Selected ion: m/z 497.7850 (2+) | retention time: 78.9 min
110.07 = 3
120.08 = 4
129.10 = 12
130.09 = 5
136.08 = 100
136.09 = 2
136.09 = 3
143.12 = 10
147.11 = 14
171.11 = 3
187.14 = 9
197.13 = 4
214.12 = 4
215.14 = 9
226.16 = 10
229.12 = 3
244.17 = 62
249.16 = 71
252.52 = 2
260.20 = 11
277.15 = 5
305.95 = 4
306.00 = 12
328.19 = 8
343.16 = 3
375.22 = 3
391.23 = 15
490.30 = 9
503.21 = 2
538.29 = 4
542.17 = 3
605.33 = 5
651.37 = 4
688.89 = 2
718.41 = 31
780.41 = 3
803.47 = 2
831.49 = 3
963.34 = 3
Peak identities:
147.11 y1 +K
244.17 y2 +P
391.23 y3 +F
490.30 y4 +V
605.33 y5 +D
718.41 y6 +L
831.49 y7 +I
277.15 b2 +YI
129.10 y1-H2O
130.09 y1-NH3
226.16 y2-H2O
249.16 a2
229.12 internal-LD
328.19 internal-LDV
120.08 immonium F
136.08 immonium Y
Proposed peptides:
- YILDVFPK, probability 99%
Modifications: none
Calculated monoisotopic mass: 993.5535 Da
Mass error: +1.9 ppm
Bonds covered: 7 of 7
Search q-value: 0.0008
Organism: Clostridioides difficile

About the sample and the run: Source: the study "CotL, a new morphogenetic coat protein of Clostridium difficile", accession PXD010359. Taxon: Clostridioides difficile 630. Conditions of this sample: strain: 630; material: spores; extract: total spore proteins, urea 8 M. Peptides were generated by digestion with trypsin. The measurements used Q Exactive HF as the mass spectrometer and HCD for fragmentation.